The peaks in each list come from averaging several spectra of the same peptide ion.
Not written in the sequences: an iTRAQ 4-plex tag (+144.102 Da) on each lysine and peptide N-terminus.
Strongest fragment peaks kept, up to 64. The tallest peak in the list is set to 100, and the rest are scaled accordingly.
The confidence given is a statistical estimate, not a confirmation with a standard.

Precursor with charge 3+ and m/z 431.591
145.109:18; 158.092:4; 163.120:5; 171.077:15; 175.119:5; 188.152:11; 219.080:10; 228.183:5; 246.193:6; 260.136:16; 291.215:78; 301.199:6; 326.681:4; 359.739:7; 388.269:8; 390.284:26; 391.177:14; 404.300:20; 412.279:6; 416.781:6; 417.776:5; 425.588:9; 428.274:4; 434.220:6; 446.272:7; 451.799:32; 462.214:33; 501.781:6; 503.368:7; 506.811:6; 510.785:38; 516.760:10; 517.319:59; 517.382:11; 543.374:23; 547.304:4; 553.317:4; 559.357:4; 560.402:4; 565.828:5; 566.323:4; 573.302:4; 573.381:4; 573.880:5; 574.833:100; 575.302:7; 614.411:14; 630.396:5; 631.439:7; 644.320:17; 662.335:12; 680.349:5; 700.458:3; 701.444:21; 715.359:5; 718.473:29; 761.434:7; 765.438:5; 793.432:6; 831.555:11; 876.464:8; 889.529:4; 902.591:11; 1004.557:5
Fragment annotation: cleaved tag at 145.109; b1 at 260.136; y1 at 291.215; y5^2 at 359.739; b2 at 391.177; parent-18^3 at 425.588; a3 at 434.220; y7^2 at 451.799; b3 at 462.214; b8^2 at 501.781; y8^2 at 517.319; y3-17 at 543.374; a4 at 547.304; y3 at 560.402; b4 at 575.302; y4-17 at 614.411; y4 at 631.439; b5-18 at 644.320; b5 at 662.335; y5-18 at 700.458; y5-17 at 701.444; b6-18 at 715.359; y5 at 718.473; y6 at 831.555; y7 at 902.591
Proposed peptide: DMAISALRK (99%)
Monoisotopic mass: 1291.7526 Da
Matched intensity: 53%
Order taken from the database: L7-R8

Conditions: Species sampled: Plasmodium falciparum. Spectra were acquired by HCD fragmentation.